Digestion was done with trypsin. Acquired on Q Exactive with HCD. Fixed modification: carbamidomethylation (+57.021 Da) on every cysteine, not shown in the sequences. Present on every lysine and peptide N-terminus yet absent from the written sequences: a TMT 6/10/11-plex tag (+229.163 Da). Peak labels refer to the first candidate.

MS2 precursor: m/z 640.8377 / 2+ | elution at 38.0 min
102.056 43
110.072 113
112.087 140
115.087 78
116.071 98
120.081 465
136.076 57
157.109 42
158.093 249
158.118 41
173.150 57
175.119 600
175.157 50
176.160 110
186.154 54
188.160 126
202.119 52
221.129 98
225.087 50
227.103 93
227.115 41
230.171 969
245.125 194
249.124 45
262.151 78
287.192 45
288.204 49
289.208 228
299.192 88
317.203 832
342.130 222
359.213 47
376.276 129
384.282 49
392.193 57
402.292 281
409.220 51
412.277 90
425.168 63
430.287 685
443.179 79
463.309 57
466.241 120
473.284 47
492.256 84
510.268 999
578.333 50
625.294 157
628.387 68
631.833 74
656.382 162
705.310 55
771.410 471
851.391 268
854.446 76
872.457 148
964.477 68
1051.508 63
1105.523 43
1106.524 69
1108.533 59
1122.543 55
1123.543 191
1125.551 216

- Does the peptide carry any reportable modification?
  No modifications to list.

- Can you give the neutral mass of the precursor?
  The value is 1279.661 Da, the product of (m/z − 1.00728) and 2.

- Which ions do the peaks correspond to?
  y1 at 175.119; y2 at 262.151; y3 at 409.220; y4 at 510.268; y5 at 625.294; y7 at 851.391; y8 at 964.477; b1 at 317.203; b2 at 430.287; b4 at 656.382; b5 at 771.410; b6 at 872.457; y1-H2O at 157.109; y1-NH3 at 158.093; y2-NH3 at 245.125; y3-NH3 at 392.193; y4-H2O at 492.256; b2-H2O at 412.277; b6-H2O at 854.446; a1 at 289.208; a2 at 402.292; a4 at 628.387; parent-H2O++ at 631.833; int TF-CO at 221.129; int PE at 227.103; int TF at 249.124; int PED at 342.130; int PEDT at 443.179; E immonium at 102.056; R-NH3 immonium at 112.087; F immonium at 120.081; intact tag at 230.171

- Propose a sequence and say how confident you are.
  SLPEDTFSR
Match probability: 0.99

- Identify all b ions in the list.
  b1, b2, b4, b5 and b6.

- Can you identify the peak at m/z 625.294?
  m/z 625.294 is assigned as y5, that is, the last 5 residues (DTFSR), charge 1+.

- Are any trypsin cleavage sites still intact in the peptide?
  No, none.

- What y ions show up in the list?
  y1, y2, y3, y4, y5, y7 and y8.